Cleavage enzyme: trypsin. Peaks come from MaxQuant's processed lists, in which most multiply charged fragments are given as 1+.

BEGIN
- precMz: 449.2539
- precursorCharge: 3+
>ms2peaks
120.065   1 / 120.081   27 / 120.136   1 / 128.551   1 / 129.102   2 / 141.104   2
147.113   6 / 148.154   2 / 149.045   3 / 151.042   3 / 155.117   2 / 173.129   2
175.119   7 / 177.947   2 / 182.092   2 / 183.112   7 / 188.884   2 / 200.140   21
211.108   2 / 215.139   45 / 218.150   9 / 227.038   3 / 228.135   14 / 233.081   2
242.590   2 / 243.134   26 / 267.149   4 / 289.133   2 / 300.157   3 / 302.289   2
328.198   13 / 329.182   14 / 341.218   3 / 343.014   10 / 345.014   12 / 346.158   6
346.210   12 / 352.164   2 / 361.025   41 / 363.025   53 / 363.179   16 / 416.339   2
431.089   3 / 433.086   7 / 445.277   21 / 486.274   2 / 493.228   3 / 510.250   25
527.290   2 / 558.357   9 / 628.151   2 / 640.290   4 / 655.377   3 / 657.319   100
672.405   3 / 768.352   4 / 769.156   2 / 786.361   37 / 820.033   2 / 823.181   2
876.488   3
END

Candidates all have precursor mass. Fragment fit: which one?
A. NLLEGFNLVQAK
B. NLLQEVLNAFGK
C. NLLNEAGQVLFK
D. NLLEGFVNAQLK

Chosen: A (NLLEGFNLVQAK).

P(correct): 99%
Interpreted peaks: b(6)-NH3 657.32 | internal LE-CO 215.14 | imm(F) 120.08 | internal LE 243.13 | b(5)-NH3 510.25 | y(4) 445.28 | a(2) 200.14 | b(2) 228.14 | y(3)-NH3 329.18 | y(6)-NH3 2+ 328.20 | y(3) 346.21 | y(2) 218.15 | y(5) 558.36 | y(1) 147.11 | internal LEG 300.16 | b(3) 341.22 | y(6) 672.41 | y(6)-NH3 655.38 | y(8) 876.49 | b(5) 527.29 | b(2)-NH3 211.11 | y(1)-H2O 129.10